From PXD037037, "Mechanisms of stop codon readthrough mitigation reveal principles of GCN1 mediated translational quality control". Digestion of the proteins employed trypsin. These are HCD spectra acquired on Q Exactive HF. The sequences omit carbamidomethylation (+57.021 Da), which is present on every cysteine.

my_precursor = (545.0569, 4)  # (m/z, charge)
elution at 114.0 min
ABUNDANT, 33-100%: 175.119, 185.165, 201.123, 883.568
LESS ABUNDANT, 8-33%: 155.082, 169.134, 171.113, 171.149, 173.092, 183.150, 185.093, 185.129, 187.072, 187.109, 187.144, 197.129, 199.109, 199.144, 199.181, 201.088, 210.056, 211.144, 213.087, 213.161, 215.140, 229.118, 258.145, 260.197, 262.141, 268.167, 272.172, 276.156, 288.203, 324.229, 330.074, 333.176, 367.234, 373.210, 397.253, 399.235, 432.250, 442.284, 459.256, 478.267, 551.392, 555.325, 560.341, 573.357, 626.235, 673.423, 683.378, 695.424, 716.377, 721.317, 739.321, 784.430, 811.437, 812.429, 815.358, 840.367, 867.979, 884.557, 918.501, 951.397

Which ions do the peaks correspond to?
262.141 [y2 +DK], 333.176 [y3 +A], 432.250 [y4 +V], 560.341 [y5 +K], 673.423 [y6 +I], 883.568 [y8 +PL], 442.284 [y8++], 811.437 [y14++], 867.979 [y15++ +L], 918.501 [y16++ +T], 213.161 [b2 +LV], 716.377 [b6], 185.165 [a2], 324.229 [int. IPL], 551.392 [int. PLIKV]

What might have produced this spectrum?
LVETLCAEHQIPLIKVADK
Confidence: near certain

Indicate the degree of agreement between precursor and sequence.
The calculated m/z comes out at 545.0554, for an error of +2.7 ppm.

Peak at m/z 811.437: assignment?
m/z 811.437 is identified as y14++, representing the last 14 residues (CAEHQIPLIKVADK), charge 2+.

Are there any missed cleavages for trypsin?
1, located after K15.

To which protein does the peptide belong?
Small ribosomal subunit protein eS12 (rps-12, P49196, Caenorhabditis elegans), residues 72 to 90.